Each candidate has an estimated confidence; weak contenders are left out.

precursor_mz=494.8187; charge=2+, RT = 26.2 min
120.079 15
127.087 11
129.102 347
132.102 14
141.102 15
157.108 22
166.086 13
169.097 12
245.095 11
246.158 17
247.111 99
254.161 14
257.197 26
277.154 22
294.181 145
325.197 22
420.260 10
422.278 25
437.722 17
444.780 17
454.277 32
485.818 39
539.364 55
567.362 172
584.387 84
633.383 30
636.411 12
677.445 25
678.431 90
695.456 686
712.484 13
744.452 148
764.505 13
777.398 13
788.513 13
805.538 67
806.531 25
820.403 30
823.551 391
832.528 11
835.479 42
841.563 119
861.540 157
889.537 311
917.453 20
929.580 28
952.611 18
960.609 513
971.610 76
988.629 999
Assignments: y1 +F at 166.086, y2 +K at 294.181, y3 +K at 422.278, y7 at 832.528, b2 +RP at 254.161, b4 +SL at 454.277, b5 +L at 567.362, b6 +K at 695.456, b7 +K at 823.551, y2-NH3 at 277.154, b6-H2O at 677.445, b6-NH3 at 678.431, b7-H2O at 805.538, b7-NH3 at 806.531, a5 at 539.364, precursor-H2O 2+ at 485.818, precursor at 988.629, imm(F) at 120.079
Sequence: RPSLLKKF
Chance of being right: 99%
Other contenders: none found
Modifications: none
Chemical formula: C47H81N13O10
Theoretical neutral mass: 987.6229 Da
Explained intensity: 55%
Cleavages seen: 6 of 7
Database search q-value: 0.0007
Source protein: Ceramide synthase 2 (CERS2, Q96G23)
Precursor neutral mass: 987.623 Da

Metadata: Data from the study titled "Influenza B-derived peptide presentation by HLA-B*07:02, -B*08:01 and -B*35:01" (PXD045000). The sample material stems from Homo sapiens. Recorded for this sample: strain: C1R.B*07:02; material: B-lymphoblastoid cells; genotype: transfected with HLA-B*07:02; treatment: uninfected; extract: HLA class I peptides immunopurified with W6/32 antibody; fraction: pool 7. These are peptides measured without any protease digest. What were the spectra measured on? Q Exactive.